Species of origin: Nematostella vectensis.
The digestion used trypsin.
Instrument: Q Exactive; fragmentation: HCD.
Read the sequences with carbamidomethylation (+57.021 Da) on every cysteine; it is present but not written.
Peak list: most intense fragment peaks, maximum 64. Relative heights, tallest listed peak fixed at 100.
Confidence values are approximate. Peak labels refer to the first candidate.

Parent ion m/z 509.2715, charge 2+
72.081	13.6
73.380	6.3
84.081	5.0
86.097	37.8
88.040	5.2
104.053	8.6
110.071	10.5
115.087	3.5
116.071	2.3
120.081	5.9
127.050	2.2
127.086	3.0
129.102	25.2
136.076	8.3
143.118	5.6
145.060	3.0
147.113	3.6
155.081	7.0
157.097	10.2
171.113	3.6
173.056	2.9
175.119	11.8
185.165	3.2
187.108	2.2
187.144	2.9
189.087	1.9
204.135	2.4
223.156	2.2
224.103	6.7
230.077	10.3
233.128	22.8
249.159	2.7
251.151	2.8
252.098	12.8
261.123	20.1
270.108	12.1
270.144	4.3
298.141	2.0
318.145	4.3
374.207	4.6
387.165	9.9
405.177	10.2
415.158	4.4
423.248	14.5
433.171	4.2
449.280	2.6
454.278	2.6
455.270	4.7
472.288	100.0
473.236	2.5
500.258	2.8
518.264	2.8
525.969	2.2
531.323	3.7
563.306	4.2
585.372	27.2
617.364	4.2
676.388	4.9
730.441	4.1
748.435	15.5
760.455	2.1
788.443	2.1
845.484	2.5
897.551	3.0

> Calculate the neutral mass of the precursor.
1016.528 Da, obtained as 2 × (m/z − 1.00728).

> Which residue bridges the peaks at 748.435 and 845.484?
With a residue mass of 97.053, proline (P) matches the gap of 97.049.

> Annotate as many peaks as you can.
m/z 472.288: y4+
m/z 86.097: imm L/I
m/z 585.372: y5+
m/z 233.128: internal PY-CO
m/z 261.123: internal PY
m/z 748.435: y6+
m/z 423.248: y7++
m/z 252.098: b3-H2O+
m/z 270.108: b3+
m/z 175.119: y1+
m/z 405.177: a4+
m/z 136.076: imm Y
m/z 155.081: internal GP
m/z 88.040: a1+
m/z 374.207: internal PYL
m/z 415.158: b4-H2O+
m/z 318.145: internal GPY
m/z 433.171: b4+
m/z 145.060: a2+
m/z 127.086: internal GP-CO
m/z 173.056: b2+
m/z 454.278: y4-H2O+
m/z 845.484: y7+

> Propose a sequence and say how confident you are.
DGPYLPSLR [99%]

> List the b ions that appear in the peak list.
b2, b3 and b4.

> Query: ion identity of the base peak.
Ion y4+ is the peak at m/z 472.288: the last 4 residues (PSLR), charge 1+.

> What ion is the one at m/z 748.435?
m/z 748.435 is y6+: the last 6 residues (YLPSLR), charge 1+.

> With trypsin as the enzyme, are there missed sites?
None.